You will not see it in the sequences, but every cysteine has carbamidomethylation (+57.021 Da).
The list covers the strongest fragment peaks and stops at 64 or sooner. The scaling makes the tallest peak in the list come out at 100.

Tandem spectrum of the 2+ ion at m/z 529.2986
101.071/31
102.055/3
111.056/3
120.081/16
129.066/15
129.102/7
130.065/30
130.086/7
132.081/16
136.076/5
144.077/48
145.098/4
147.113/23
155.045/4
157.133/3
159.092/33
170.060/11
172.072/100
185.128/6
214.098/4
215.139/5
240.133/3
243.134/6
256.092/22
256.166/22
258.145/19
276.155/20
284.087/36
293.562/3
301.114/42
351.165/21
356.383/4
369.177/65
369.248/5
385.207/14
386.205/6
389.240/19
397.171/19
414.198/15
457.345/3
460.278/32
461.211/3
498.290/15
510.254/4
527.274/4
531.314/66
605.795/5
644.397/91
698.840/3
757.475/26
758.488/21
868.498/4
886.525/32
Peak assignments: 147.113 (y1) | 276.155 (y2) | 389.240 (y3) | 460.278 (y4) | 531.314 (y5) | 644.397 (y6) | 757.475 (y7) | 886.525 (y8) | 172.072 (b1) | 301.114 (b2) | 414.198 (b3) | 129.102 (y1-18) | 130.086 (y1-17) | 258.145 (y2-18) | 284.087 (b2-17) | 397.171 (b3-17) | 510.254 (b4-17) | 144.077 (a1) | 386.205 (a3) | 157.133 (LA-28 internal) | 185.128 (LA internal) | 215.139 (EI-28 internal) | 243.134 (EI internal) | 256.166 (LAA internal) | 369.248 (ILAA internal) | 385.207 (AALE internal) | 101.071 (imm(Q)) | 102.055 (imm(E))
Call: (+43.01)-QEILAALEK, probability 80%

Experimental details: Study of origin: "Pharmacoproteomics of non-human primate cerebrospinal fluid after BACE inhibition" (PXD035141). The sample material stems from Macaca mulatta. Experimental condition: material: cerebrospinal fluid. The proteins underwent trypsin digestion. MS instrument: Q Exactive | fragmentation: HCD.